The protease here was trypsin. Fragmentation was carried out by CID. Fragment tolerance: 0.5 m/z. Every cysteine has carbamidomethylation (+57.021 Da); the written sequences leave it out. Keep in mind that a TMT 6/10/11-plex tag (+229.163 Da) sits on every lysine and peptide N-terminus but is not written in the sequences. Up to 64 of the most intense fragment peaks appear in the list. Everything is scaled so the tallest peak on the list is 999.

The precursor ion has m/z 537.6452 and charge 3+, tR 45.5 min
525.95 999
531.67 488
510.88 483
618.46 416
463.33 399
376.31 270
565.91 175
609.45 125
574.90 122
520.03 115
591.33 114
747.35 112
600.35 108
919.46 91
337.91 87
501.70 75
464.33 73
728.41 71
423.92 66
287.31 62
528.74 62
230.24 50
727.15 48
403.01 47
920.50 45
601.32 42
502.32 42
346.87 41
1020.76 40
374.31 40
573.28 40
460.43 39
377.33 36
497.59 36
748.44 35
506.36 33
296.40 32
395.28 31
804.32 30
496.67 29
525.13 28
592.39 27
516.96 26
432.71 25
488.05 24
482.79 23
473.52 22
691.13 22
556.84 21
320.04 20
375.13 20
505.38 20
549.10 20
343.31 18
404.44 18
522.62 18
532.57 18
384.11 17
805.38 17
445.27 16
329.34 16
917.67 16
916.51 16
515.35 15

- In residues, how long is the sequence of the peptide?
  11 amino acid residues.

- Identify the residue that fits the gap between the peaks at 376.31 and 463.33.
  The difference is 87.02, which corresponds to serine (S), residue mass 87.03.

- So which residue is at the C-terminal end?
  K (lysine).

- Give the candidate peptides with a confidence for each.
  LSGLFGDTQSK
Confidence in the match: very high

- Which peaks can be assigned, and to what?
  y1	376.31
y2	463.33
y3	591.33
y6++	432.71
y7++	506.36
b4	600.35
b5	747.35
b5++	374.31
b7	919.46
b8++	510.88
b9++	574.90
b10++	618.46
y3-H2O	573.28
b8-H2O++	501.70
b9-H2O++	565.91
b10-H2O++	609.45
precursor-H2O+++	531.67
y1 iso1	377.33
y2 iso1	464.33
y3 iso1	592.39
b4 iso1	601.32
b5 iso1	748.44
b7 iso1	920.50

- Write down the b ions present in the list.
  b4, b5, b7, b8, b9 and b10.